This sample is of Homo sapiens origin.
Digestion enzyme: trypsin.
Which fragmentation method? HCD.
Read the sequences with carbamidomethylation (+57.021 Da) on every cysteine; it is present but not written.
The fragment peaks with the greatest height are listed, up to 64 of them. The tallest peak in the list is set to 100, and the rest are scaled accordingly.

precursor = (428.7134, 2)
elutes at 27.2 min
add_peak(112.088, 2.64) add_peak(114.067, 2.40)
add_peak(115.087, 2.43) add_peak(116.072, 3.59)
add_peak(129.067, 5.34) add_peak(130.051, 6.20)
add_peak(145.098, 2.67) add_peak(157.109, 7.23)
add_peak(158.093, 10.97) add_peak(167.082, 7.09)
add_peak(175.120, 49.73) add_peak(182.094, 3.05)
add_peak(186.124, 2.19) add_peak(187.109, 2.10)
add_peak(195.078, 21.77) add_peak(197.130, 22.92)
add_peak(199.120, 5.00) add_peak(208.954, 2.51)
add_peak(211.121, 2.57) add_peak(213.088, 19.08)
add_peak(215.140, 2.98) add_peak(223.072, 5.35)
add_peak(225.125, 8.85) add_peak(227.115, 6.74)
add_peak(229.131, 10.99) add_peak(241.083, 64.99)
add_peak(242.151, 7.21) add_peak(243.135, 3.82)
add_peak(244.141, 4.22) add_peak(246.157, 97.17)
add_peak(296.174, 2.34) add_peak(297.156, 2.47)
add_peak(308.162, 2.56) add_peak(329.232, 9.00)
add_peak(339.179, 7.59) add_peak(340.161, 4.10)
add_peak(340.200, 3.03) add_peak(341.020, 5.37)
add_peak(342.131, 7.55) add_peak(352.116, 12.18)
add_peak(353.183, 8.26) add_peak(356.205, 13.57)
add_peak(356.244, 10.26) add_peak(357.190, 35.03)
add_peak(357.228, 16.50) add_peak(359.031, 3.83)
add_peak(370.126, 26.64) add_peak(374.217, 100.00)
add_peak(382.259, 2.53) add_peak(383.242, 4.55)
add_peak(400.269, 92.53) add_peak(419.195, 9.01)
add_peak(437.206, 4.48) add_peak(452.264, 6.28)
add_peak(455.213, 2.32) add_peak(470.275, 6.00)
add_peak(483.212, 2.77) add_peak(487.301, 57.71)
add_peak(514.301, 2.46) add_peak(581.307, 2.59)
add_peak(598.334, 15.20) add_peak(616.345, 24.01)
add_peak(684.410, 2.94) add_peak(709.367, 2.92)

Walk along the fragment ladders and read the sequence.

The precursor m/z of 428.7134 at charge 2+ translates to a neutral mass of 855.412 Da.

For the y series, read from the C-terminus and start from water plus a proton (19.018):
y1 175.120: +156.102 = R
y2 246.157: +71.037 = A
y3 374.217: +128.060 = Q
y4 487.301: +113.084 = L/I
y5 616.345: +129.044 = E
The whole peptide (MH+) lies 240.07 above the last y ion, matching residues left unassigned

Stepping through the b ions from the N-terminus, beginning from a proton (1.007):
b? 241.083: +240.076 = residues left unassigned
b? 370.126: +129.043 = E
b? 483.212: +113.086 = L/I
Step from the final b ion to the whole peptide (MH+ - H2O): 355.20 = residues left unassigned

So far the sequence reads [240.076 Da]ELQAR, with masses in place of the unread parts. L stands for leucine or isoleucine, which have the same mass.

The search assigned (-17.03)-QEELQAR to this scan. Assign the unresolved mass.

240.076 Da is (-17.03)-QE, whose residues add up to 240.075.
The peptide's calculated mass is 855.409 Da.

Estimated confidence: 98%
Explained peaks: imm R-NH3 = 112.088; y1-H2O = 157.109; y1-NH3 = 158.093; y1 = 175.120; a2 = 213.088; int. EL-CO = 215.140; b2-H2O = 223.072; int. EL-H2O = 225.125; y2-NH3 = 229.131; b2 = 241.083; int. LQ = 242.151; int. EL = 243.135; y2 = 246.157; a3 = 342.131; b3-H2O = 352.116; y3-H2O = 356.205; y3-NH3 = 357.190; b3 = 370.126; y3 = 374.217; a4 = 455.213; y4-NH3 = 470.275; b4 = 483.212; y4 = 487.301; y5-H2O = 598.334; y5 = 616.345